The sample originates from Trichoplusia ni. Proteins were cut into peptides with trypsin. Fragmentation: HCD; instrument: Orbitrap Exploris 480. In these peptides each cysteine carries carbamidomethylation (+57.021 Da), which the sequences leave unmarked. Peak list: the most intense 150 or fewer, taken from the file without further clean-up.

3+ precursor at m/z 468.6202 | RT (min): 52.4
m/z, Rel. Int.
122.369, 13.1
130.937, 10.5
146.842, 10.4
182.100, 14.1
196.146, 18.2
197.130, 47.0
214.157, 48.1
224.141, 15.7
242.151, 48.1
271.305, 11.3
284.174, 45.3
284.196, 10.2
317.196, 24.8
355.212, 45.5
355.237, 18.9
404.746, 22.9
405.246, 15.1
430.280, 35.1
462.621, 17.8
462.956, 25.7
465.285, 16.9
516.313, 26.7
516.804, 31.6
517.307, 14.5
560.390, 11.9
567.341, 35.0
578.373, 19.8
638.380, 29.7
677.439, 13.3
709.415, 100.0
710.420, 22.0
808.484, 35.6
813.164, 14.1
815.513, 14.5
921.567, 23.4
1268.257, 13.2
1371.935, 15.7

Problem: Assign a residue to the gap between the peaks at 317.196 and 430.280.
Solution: The spacing comes out at 113.084. That corresponds to leucine or isoleucine (L/I), residue mass 113.084.

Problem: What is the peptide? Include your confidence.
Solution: QLLQLVAAHLAAR [0.99]

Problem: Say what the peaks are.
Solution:
ion	m/z
a2	214.157
b2-H2O	224.141
b2	242.151
y5^2+	284.174
y3	317.196
y7^2+	355.212
b3	355.237
y8^2+	404.746
y8^2+ 13C	405.246
y4	430.280
p-H2O^3+	462.621
p-H2O^3+ 13C	462.956
b4-H2O	465.285
y10-NH3^2+	516.804
y10-NH3^2+ 13C	517.307
y5	567.341
b5-H2O	578.373
y6	638.380
b6-H2O	677.439
y7	709.415
y7 13C	710.420
y8	808.484
y9	921.567

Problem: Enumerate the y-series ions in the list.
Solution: y3, y4, y5, y6, y7, y8 and y9.